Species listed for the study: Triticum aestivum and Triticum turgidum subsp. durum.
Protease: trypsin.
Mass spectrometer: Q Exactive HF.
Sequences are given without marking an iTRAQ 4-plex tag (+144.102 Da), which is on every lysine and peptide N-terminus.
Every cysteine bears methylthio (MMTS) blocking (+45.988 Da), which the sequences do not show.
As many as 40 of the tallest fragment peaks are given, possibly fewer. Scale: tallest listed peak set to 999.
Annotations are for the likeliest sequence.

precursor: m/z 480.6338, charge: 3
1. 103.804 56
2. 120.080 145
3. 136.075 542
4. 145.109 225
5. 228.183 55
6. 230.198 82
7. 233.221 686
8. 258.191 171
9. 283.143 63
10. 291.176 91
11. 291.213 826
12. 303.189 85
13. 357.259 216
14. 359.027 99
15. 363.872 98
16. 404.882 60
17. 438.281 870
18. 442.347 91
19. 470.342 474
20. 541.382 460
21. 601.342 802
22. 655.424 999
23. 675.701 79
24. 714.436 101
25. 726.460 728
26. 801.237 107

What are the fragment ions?
291.213,y1 +K
438.281,y2 +F
601.342,y3 +Y
714.436,y4 +L
258.191,b1 +L
357.259,b2 +V
470.342,b3 +L
541.382,b4 +A
655.424,b5 +N
726.460,b6 +A
230.198,a1
442.347,a3
120.080,imm F
136.075,imm Y
145.109,tag ion

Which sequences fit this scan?
LVLANALYFK
Probability: 0.95